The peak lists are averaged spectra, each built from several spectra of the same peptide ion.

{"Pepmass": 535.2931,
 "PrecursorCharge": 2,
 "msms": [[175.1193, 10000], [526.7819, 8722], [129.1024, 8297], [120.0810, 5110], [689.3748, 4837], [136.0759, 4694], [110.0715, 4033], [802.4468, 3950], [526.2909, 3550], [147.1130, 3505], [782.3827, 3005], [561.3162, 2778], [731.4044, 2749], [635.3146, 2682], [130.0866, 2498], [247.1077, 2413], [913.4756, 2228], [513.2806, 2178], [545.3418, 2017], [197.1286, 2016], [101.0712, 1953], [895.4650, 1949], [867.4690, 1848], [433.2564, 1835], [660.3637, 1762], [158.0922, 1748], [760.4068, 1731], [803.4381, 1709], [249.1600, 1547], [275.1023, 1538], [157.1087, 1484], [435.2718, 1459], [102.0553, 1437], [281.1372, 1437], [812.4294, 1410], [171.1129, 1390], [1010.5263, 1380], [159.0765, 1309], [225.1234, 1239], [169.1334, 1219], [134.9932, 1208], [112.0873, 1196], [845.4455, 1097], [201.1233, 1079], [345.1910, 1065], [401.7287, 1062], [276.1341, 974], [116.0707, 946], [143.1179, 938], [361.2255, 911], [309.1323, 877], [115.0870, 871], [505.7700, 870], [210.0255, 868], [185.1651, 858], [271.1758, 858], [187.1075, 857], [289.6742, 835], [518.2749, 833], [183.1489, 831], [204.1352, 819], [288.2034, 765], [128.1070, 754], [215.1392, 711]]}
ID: RTFTEFIR
Est. probability: 0.99
Other contenders: none
Modified residues: none; Molecular formula: C49H76N14O13; Intensity explained: 37%; Bonds covered: 5 of 7; Residues the ladder does not order: F3-E5
Annotation:
175.12,y1
288.20,y2
435.27,y3
812.43,y6
913.48,y7
635.31,b5
782.38,b6
895.47,b7
157.11,y1-H2O
158.09,y1-NH3
271.18,y2-NH3
867.47,a7
526.29,prec-H2O++
526.78,prec-NH3++
102.06,imm. E
112.09,imm. R-NH3
120.08,imm. F

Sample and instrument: The origin of the sample is Escherichia coli. The fragmentation method was HCD.